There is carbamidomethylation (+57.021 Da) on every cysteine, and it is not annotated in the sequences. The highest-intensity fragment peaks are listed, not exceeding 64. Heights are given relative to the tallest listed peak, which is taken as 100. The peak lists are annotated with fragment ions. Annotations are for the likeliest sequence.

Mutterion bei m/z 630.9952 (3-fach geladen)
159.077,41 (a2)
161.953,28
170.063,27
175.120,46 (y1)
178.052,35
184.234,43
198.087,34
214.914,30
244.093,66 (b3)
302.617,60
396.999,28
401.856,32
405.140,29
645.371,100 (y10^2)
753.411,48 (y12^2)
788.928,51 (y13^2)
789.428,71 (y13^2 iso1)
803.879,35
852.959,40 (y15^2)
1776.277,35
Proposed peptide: ADGAATDYFLPLDRPLR - fairly high
Chemical formula: C85H131N23O26 | Calculated monoisotopic mass: 1889.9636 Da | Mass error: +0.1 ppm | Matched intensity: 53% | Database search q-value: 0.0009 | Protein's organism: Aspergillus brasiliensis | Order taken from the database: A1-D2, T6-D7, Y8-L16

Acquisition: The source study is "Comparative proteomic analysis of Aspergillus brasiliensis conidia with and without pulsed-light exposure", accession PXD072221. The sample analysed here came from Aspergillus brasiliensis CBS 101740. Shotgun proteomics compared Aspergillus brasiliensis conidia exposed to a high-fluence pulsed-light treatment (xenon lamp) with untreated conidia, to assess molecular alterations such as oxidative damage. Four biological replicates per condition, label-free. Sample details: strain: CBS 101740; material: conidia; treatment: untreated control; dose: 0 J/cm2. Proteins were subjected to digestion with trypsin. Measured on Q Exactive HF.